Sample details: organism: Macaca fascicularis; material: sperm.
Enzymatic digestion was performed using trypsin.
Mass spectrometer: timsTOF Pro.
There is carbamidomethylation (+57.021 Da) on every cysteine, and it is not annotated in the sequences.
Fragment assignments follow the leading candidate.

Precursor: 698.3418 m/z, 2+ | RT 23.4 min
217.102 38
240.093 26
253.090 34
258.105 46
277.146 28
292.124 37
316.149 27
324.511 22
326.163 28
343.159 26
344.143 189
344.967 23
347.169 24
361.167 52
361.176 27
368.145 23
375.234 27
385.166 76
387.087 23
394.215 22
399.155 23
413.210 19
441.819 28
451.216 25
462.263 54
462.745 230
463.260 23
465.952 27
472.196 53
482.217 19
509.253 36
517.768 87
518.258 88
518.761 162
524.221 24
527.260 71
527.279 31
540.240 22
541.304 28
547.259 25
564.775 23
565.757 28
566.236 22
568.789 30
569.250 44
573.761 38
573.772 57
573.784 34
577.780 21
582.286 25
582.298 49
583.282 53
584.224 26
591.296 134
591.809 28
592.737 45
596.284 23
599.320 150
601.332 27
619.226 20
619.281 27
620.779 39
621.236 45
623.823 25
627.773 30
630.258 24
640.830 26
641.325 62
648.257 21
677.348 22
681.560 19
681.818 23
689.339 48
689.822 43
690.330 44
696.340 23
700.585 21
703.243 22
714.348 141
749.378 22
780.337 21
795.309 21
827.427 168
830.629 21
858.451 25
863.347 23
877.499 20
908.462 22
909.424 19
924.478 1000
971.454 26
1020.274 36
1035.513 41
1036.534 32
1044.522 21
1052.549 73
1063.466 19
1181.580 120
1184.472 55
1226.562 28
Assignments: 375.234 = y3 +SLR, 462.263 = y4 +S, 599.320 = y5 +H, 714.348 = y6 +D, 827.427 = y7 +L, 924.478 = y8 +P, 462.745 = y8^2, 1052.549 = y9 +Q, 1181.580 = y10 +E, 591.296 = y10^2, 640.830 = y11^2 +V, 344.143 = b3 +DVE, 472.196 = b4 +Q, 569.250 = b5 +P, 582.298 = y5-17, 696.340 = y6-18, 1035.513 = y9-17, 517.768 = y9-18^2, 518.258 = y9-17^2, 582.286 = y10-18^2, 780.337 = b7-17, 316.149 = a3, 689.339 = precursor-18^2, 689.822 = precursor-17^2, 240.093 = internal EQ-18, 253.090 = internal DH, 258.105 = internal EQ, 690.330 = precursor-17^2 iso1
Peptide call: DVEQPLDHSSLR
How sure: 0.99
Mods: none | Molecular formula: C58H94N18O22 | Precursor mass error: -7.1 ppm | Share of listed intensity explained: 57% | Bonds covered: 9 of 11 | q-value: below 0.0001 | Stretches of unproven order: S10-R12